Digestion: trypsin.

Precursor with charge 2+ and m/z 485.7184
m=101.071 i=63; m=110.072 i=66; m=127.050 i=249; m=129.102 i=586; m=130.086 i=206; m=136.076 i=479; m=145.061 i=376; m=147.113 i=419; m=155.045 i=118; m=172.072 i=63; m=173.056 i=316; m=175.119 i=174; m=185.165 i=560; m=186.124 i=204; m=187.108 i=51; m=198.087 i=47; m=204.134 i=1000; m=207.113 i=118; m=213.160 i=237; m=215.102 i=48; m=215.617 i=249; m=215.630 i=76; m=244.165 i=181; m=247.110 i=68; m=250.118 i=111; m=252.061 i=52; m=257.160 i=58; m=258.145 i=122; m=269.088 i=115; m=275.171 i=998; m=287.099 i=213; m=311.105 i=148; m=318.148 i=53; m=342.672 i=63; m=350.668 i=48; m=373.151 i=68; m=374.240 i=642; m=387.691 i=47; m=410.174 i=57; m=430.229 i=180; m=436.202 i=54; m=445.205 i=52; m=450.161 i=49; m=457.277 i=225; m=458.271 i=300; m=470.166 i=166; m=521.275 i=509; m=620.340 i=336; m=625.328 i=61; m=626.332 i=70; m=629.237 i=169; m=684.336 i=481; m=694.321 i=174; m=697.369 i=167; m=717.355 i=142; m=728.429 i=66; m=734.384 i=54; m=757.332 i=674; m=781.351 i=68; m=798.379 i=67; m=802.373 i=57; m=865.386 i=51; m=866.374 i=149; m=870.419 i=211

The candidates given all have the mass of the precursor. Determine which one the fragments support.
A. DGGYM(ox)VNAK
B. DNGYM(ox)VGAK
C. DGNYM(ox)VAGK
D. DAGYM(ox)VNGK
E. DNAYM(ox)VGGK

The answer is C. Count the b and y ions that match: 3 for A, 8 for B, 11 for C, 2 for D and 2 for E.

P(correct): 99%
Labelled peaks:
129.102 y1-H2O+
130.086 y1-NH3+
136.076 immonium Y
145.061 a2+
147.113 y1+
155.045 b2-H2O+
172.072 GN internal
173.056 b2+
186.124 y2-H2O+
187.108 y2-NH3+
204.134 y2+
247.110 M(ox)V internal
257.160 y3-H2O+
258.145 y3-NH3+
269.088 b3-H2O+
275.171 y3+
287.099 b3+
311.105 YM(ox) internal
318.148 M(ox)VA internal
342.672 y6++
374.240 y4+
410.174 YM(ox)V internal
450.161 b4+
457.277 y5-CH4SO+
521.275 y5+
620.340 y6-CH4SO+
684.336 y6+
734.384 y7-CH4SO+
781.351 y7-NH3+
798.379 y7+